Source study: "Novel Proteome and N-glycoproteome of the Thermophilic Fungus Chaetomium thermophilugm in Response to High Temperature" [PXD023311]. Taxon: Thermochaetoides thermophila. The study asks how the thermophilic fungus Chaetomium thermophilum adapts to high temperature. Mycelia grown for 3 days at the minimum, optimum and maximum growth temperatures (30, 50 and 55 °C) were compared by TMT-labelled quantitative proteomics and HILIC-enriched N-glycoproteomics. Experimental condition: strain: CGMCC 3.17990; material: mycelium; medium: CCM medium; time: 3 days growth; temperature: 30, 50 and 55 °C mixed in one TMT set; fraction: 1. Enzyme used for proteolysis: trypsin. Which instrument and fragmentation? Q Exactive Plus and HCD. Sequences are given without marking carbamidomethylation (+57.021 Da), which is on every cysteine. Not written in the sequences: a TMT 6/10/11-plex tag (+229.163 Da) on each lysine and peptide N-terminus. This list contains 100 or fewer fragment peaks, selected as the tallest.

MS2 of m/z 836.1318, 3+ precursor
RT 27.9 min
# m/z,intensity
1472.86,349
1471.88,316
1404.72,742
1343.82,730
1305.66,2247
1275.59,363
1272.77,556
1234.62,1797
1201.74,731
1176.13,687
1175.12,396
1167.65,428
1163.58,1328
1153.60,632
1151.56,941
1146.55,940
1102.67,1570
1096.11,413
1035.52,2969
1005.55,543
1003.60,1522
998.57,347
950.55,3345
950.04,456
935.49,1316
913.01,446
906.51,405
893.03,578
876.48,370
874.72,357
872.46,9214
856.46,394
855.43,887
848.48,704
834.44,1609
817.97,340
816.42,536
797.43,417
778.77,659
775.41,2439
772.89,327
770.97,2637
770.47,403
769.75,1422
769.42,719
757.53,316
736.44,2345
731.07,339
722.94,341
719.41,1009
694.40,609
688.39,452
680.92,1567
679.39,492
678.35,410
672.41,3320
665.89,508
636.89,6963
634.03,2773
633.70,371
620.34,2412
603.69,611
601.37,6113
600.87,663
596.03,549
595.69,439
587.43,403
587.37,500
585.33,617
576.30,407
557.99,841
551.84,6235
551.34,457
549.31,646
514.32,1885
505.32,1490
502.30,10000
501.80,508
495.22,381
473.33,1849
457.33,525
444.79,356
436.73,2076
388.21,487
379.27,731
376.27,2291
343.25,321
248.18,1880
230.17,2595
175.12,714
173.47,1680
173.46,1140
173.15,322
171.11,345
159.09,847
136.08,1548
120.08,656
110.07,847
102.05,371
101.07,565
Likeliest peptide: KAVMDVVAAQYPPEFLNR 99%
Modifications: only the fixed ones
Theoretical neutral mass: 2505.3819 Da
Cleavages seen: 14 of 17
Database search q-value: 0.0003
Taxon: Chaetomium thermophilum
Observed mass: 2505.374 Da
Fragment matches: 101.07 (Imm-Q), 102.05 (Imm-E), 120.08 (Imm-F), 136.08 (Imm-Y), 171.11 (int(AV)), 175.12 (y1), 230.17 (cleaved tag), 379.27 (b3^2+), 388.21 (y6^2+), 436.73 (y7^2+), 444.79 (b4^2+), 502.30 (b5^2+), 549.31 (y4), 551.84 (b6^2+), 587.43 (b1), 601.37 (b7^2+), 636.89 (b8^2+), 672.41 (b9^2+), 678.35 (y5), 736.44 (b10^2+), 757.53 (b3), 775.41 (y6), 817.97 (b11^2+), 855.43 (y7-NH3), 872.46 (y7), 906.51 (b13-NH3^2+), 1003.60 (b5), 1035.52 (y8), 1102.67 (b6), 1146.55 (y9-NH3), 1163.58 (y9), 1201.74 (b7), 1234.62 (y10), 1272.77 (b8), 1305.66 (y11), 1404.72 (y12), 1471.88 (b10)